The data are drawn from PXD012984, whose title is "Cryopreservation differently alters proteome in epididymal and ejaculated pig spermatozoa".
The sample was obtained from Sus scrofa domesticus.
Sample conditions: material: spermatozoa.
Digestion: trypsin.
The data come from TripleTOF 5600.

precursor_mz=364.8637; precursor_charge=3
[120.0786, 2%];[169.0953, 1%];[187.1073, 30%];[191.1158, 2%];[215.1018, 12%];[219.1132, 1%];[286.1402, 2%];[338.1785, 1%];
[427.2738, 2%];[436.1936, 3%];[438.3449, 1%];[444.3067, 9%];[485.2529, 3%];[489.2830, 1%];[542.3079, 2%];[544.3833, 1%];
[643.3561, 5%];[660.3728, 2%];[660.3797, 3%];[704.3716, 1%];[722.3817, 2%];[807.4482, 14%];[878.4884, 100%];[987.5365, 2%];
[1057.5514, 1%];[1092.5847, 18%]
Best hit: DVAFTDLRR
Confidence in the match: firm, 99%
Mods: none | Elemental formula: C47H77N15O15 | Theoretical neutral mass: 1091.5724 Da | Mass error: -2.8 ppm | Intensity explained: 91% | Source protein: Testis specific 10 (TSGA10, A0A8D1HWX1) | Location: 300-308 | Taxon: Sus scrofa | Stretches of unproven order: T5-D6, L7-R9
Peak assignments:
- 120.0786: immonium F
- 187.1073: a2
- 215.1018: b2
- 219.1132: int AF
- 286.1402: b3
- 427.2738: y3-NH3
- 444.3067: y3
- 489.2830: y8^2
- 542.3079: y4-NH3
- 643.3561: y5-NH3
- 660.3797: y5
- 807.4482: y6
- 878.4884: y7
- 1092.5847: prec